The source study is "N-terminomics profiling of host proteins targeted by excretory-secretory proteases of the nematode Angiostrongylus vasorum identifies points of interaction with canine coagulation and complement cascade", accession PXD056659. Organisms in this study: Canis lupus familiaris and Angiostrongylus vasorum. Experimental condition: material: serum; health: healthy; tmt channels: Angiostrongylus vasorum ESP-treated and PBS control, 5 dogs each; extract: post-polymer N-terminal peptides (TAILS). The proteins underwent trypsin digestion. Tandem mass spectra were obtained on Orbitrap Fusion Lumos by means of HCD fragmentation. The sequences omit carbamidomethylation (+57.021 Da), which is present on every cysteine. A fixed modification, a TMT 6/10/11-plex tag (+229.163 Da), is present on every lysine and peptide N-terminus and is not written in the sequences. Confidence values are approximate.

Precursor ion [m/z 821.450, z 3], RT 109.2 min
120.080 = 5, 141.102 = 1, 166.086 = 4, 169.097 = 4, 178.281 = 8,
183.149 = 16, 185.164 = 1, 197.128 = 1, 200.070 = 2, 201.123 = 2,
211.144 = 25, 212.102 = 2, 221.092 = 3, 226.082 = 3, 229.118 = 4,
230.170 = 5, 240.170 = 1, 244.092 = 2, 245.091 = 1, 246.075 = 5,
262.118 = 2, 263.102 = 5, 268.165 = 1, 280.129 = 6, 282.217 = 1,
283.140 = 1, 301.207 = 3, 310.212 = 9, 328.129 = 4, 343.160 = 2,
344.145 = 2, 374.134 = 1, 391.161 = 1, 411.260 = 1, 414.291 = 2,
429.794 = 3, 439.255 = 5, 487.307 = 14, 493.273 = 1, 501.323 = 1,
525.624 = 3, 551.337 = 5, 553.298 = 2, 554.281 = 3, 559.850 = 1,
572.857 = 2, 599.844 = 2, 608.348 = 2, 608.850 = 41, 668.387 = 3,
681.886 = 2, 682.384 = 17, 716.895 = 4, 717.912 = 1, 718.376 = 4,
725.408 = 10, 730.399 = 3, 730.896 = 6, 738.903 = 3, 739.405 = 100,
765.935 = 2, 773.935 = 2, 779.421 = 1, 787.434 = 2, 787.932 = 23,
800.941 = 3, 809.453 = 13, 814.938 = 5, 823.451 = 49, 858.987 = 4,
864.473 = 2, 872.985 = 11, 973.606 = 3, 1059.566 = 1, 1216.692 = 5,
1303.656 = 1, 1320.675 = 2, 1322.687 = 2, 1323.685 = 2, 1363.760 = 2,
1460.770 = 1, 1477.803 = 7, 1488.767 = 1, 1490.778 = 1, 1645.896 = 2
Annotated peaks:
mz,ion
166.086,y1 +F
280.129,y2 +N
718.376,y6
301.207,b1 +A
414.291,b2 +L
501.323,b3 +S
429.794,b4²⁺ +K
973.606,b5 +D
487.307,b5²⁺
551.337,b6²⁺ +Q
1216.692,b7 +D
608.850,b7²⁺
1363.760,b8 +F
682.384,b8²⁺
1477.803,b9 +N
739.405,b9²⁺
787.932,b10²⁺ +P
1645.896,b11 +A
823.451,b11²⁺
872.985,b12²⁺ +V
262.118,y2-H2O
263.102,y2-NH3
391.161,y3-H2O
599.844,b7-H2O²⁺
1460.770,b9-NH3
730.399,b9-H2O²⁺
730.896,b9-NH3²⁺
779.421,b10-NH3²⁺
814.938,b11-NH3²⁺
864.473,b12-NH3²⁺
141.102,internal PA-CO
169.097,internal PA
183.149,internal PL-CO
197.128,internal VP
201.123,internal LS
211.144,internal PL
212.102,internal NP
229.118,internal VE
244.092,internal DQ
268.165,internal PAV
283.140,internal NPA
310.212,internal VPL
343.160,internal VEN
439.255,internal PLVE
553.298,internal PLVEN
120.080,Imm-F
230.170,whole tag
Possible identities:
#1 ALSKDQDFNPAVPLVENF: 0.99
Chemical formula: C107[13C]8H178N24[15N]2O33
Calculated mass: 2461.3259 Da
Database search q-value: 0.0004
Protein: Prothrombin (F2, A0A8C0SEK6)
Residues: 244-261
Precursor neutral mass: 2461.328 Da
Termini: one end was not made by the enzyme